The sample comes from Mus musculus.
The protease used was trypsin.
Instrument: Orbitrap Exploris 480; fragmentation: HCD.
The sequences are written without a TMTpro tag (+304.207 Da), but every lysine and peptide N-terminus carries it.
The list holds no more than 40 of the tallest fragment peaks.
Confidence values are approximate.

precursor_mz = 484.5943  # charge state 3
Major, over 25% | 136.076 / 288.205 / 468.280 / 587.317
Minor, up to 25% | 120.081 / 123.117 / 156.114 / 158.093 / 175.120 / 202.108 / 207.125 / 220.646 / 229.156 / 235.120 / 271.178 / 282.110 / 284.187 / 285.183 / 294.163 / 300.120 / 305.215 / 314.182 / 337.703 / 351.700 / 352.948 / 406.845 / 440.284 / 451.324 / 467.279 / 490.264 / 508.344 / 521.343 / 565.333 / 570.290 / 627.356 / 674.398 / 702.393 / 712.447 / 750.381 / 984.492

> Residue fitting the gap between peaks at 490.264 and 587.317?
Here the gap is 97.053, a match for proline (P) with its residue mass of 97.053.

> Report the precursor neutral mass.
By the relation M = (m/z − 1.00728) × 3, M is 1450.761 Da.

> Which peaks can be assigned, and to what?
y1 175.120
y2 288.205
y4 490.264
y5 587.317
y5 2+ 294.163
y6 750.381
y8 984.492
b1 468.280
b2 565.333
b3 702.393
b3 2+ 351.700
y1-NH3 158.093
y2-NH3 271.178
y5-NH3 570.290
a1 440.284
a3 674.398
internal-PH-CO 207.125
internal-PH 235.120
internal-PSD-H2O 282.110
internal-PSD 300.120
imm(Y) 136.076
cleaved tag 305.215

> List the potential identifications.
* YPHYPSDLR (confidence 0.99)

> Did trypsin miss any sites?
None were missed.

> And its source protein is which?
Anion exchange protein 3 (Slc4a3, P16283), residues 692 to 700.